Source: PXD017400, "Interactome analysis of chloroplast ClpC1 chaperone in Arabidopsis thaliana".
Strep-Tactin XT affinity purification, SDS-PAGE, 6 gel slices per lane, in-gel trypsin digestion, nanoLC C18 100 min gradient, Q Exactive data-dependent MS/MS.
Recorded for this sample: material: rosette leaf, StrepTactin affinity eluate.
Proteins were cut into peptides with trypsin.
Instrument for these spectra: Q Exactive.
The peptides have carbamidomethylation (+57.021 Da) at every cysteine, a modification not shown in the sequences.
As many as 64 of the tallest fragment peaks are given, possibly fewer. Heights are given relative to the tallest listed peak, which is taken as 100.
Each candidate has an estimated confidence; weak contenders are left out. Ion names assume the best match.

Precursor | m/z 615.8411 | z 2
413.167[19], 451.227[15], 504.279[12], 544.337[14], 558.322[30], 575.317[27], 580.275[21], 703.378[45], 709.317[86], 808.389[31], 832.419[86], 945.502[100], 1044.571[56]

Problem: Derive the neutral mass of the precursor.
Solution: 1229.668 Da, the result of (m/z minus 1.00728) times 2.

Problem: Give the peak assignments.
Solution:
504.279 y(4)
575.317 y(5)
703.378 y(6)
832.419 y(7)
945.502 y(8)
1044.571 y(9)

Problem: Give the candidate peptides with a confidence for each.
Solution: SVVLEQAESLR
Match probability: 99%